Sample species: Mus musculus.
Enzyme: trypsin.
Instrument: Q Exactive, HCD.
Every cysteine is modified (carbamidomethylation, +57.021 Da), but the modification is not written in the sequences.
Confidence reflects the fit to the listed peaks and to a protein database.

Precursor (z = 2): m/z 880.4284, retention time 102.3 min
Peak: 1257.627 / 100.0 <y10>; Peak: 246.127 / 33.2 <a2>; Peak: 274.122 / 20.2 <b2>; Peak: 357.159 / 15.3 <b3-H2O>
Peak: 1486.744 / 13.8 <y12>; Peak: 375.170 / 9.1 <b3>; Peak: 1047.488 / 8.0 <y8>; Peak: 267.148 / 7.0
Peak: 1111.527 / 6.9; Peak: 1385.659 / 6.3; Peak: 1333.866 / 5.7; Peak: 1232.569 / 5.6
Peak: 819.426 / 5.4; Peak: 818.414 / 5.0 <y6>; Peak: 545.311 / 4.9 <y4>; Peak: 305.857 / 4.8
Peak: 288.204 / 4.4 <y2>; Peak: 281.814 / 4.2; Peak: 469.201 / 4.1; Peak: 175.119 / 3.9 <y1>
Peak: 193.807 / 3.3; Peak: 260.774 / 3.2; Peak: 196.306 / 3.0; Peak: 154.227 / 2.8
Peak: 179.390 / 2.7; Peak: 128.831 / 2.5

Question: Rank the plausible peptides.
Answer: CLTQPLNDLCQELR (prob. 0.99)

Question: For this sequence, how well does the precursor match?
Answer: We calculate m/z 880.4269, so the error is +1.7 ppm.

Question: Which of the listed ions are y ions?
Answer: y1, y2, y4, y6, y8, y10 and y12.